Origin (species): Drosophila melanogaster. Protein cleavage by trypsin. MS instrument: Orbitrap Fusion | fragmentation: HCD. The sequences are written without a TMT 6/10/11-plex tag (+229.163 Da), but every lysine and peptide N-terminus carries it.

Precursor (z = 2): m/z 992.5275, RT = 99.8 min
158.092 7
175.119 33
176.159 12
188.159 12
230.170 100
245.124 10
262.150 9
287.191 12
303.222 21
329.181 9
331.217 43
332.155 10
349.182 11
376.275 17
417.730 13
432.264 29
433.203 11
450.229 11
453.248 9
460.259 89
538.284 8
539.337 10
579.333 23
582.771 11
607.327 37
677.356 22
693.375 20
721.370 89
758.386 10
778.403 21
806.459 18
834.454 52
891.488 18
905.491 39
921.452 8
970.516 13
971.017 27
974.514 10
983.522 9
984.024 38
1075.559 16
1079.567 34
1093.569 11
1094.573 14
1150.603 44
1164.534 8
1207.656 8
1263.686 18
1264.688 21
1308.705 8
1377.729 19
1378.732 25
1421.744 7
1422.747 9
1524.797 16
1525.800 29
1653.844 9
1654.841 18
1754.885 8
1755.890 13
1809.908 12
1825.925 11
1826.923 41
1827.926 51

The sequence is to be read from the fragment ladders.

Precursor record: m/z 992.5275 | charge 2+ | neutral mass 1983.040 Da.

For the y series, read from the C-terminus and start from water plus a proton (19.018):
y1 175.119: +156.101 = R
y2 262.150: +87.031 = S
y3 349.182: +87.032 = S
y4 450.229: +101.047 = T
y? 677.356: +227.127 = maybe A + R, or L/I + N, or Q + V; order not shown
y? 778.403: +101.047 = T
y? 891.488: +113.085 = L/I
y? 1079.567: +188.079 = maybe G + M, or S + T; order not shown
y? 1150.603: +71.036 = A
y? 1263.686: +113.083 = L/I
y? 1377.729: +114.043 = N
y? 1524.797: +147.068 = F
y? 1653.844: +129.047 = E
The last y ion falls 330.20 short of MH+, which corresponds to T with the terminal +229.16

b ladder from the N-terminus, baseline proton = 1.007:
b1 331.217: +330.210 = T with the terminal +229.16
b2 460.259: +129.042 = E
b3 607.327: +147.068 = F
b4 721.370: +114.043 = N
b5 834.454: +113.084 = L/I
b6 905.491: +71.037 = A
b8 1093.569: +188.078 = maybe G + M, or S + T; order not shown
b? 1421.744: +328.175 = unidentified residues

b 1421.744 plus y 677.356 differs from the neutral mass plus two protons by 114.04 = a mass that would fit N, or G + G
b 1421.744 plus y 450.229 differs from the neutral mass plus two protons by 113.08 = L/I

Reading, N- to C-terminus: TEFNLA[188.078]LT[114.04]LTSSR (unresolved stretches are given as masses). I and L are not distinguished.

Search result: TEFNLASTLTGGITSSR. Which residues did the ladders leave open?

ST weighs 188.080, for the gap of 188.078.
GG weighs 114.043, for the gap of 114.04.
Its calculated mass is 1983.048 Da, and the precursor gives 1983.040.

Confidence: 99%
Peak assignments:
| m/z | ion |
|---|---|
| 158.09 | y1-17 |
| 175.12 | y1 |
| 230.17 | tag ion |
| 245.12 | y2-17 |
| 262.15 | y2 |
| 303.22 | a1 |
| 329.18 | internal LTGG |
| 331.22 | b1 |
| 332.16 | y3-17 |
| 349.18 | y3 |
| 432.26 | a2 |
| 433.20 | y4-17 |
| 450.23 | y4 |
| 460.26 | b2 |
| 579.33 | a3 |
| 607.33 | b3 |
| 677.36 | y7 |
| 693.38 | a4 |
| 721.37 | b4 |
| 778.40 | y8 |
| 806.46 | a5 |
| 834.45 | b5 |
| 891.49 | y9 |
| 905.49 | b6 |
| 974.51 | b7-18 |
| 983.52 | parent-18^2 |
| 984.02 | parent-17^2 |
| 1075.56 | b8-18 |
| 1079.57 | y11 |
| 1093.57 | b8 |
| 1094.57 | b8+i |
| 1150.60 | y12 |
| 1263.69 | y13 |
| 1264.69 | y13+i |
| 1377.73 | y14 |
| 1378.73 | y14+i |
| 1421.74 | b12 |
| 1422.75 | b12+i |
| 1524.80 | y15 |
| 1525.80 | y15+i |
| 1653.84 | y16 |
| 1654.84 | y16+i |